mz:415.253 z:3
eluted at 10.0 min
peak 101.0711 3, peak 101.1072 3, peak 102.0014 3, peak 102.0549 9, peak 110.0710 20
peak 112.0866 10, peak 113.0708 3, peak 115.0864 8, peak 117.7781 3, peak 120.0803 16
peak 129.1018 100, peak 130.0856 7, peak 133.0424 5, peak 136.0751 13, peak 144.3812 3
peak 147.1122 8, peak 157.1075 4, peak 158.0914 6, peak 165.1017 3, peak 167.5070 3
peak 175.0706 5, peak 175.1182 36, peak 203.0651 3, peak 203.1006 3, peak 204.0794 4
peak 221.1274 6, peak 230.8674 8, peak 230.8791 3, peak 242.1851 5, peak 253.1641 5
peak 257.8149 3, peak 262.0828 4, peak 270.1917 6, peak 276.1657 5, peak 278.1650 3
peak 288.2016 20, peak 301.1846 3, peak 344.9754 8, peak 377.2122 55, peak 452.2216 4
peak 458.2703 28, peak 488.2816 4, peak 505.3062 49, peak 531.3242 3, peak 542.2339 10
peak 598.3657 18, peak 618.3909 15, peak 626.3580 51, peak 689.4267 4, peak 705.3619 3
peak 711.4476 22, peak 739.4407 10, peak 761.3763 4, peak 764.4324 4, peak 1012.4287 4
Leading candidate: LRTSPALKTTR
Confidence in the match: 0.99
Modified residues: none
Theoretical neutral mass: 1242.7408 Da
Intensity explained: 54%
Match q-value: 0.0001
From protein: Centrosomal protein of 170 kDa (CEP170, Q5SW79)
Stretches of unproven order: L1-R2, T3-S4
Annotated peaks: y3 = 377.2122 | b6 = 626.3580 | y4 = 505.3062 | y1 = 175.1182 | b4 = 458.2703 | a7 = 711.4476 | a6 = 598.3657 | y5 = 618.3909 | b7 = 739.4407 | imm(R-NH3) = 112.0866 | y1-NH3 = 158.0914 | b2 = 270.1917 | b4-NH3^2 = 221.1274 | internal-LK = 242.1851 | y2 = 276.1657 | y1-H2O = 157.1075 | y6 = 689.4267 | y4-NH3 = 488.2816 | y5-NH3^2 = 301.1846 | b5^2 = 278.1650 | imm(K) = 101.1072 | internal-TT = 203.1006

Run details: Sample species: Homo sapiens. Recorded for this sample: strain: HEK293T; material: cells, streptavidin pull-down of biotinylated proteins; treatment: biotin; dose: 500 µM biotin; time: 3 h biotin labelling; medium: DMEM with 10% fetal bovine serum. Protease: trypsin. MS instrument: LTQ Orbitrap Velos | fragmentation: HCD.